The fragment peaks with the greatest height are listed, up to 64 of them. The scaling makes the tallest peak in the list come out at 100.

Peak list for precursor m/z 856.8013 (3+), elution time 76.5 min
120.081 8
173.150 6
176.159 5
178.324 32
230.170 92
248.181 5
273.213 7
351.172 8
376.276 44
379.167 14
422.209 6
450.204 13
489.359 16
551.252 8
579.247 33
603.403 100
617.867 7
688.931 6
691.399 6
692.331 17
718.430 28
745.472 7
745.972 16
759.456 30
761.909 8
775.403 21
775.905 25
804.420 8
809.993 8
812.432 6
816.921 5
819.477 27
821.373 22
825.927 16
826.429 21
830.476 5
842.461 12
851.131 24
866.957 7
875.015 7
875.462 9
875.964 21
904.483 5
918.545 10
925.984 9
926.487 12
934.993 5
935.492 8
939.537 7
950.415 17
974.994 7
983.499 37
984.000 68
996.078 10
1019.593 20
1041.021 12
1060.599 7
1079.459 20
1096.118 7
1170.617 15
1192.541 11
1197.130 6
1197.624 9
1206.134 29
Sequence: (+229.16)-C(+45.99)AELEEELK(+229.16)TVTN(+0.98)NLK(+229.16) (0.99)
Modifications: a TMT 6/10/11-plex tag on the N-terminus, methylthio (MMTS) blocking on C1, a TMT 6/10/11-plex tag on K9, deamidation on N13 and a TMT 6/10/11-plex tag on K16 | Calculated mass: 2567.3795 Da | Mass error: +1.0 ppm | Bonds covered: 15 of 15 | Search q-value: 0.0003 | Source protein: Tropomyosin alpha-1 chain (Tpm1, P58771) | Location: 190-205 | Organism: Mus musculus | Order not fixed by the main ion series: none
Labelled peaks: {"230.170": "intact tag", "351.172": "a1", "376.276": "y1", "379.167": "b1", "422.209": "a2", "450.204": "b2", "489.359": "y2", "551.252": "a3", "579.247": "b3", "603.403": "y3", "688.931": "y8²⁺", "692.331": "b4", "718.430": "y4", "745.472": "y9²⁺", "775.403": "b9²⁺", "775.905": "b9²⁺+i", "809.993": "y10²⁺", "816.921": "b10-H2O²⁺", "819.477": "y5", "821.373": "b5", "825.927": "b10²⁺", "826.429": "b10²⁺+i", "851.131": "parent-NH3³⁺", "866.957": "b11-NH3²⁺", "875.462": "b11²⁺", "918.545": "y6", "925.984": "b12²⁺", "926.487": "b12²⁺+i", "950.415": "b6", "974.994": "b13-NH3²⁺", "983.499": "b13²⁺", "984.000": "b13²⁺+i", "1019.593": "y7", "1079.459": "b7", "1192.541": "b8"}

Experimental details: The sample derives from Mus musculus. The sample: strain: C57BL/6J; material: quadriceps muscle; extract: TiO2 phosphopeptide enrichment (acetyl-lysine flow-through); sex: male; mixed groups: young, aged, aged + Corylin, pooled reference. The sample was digested using trypsin. Acquired on Orbitrap Fusion Lumos.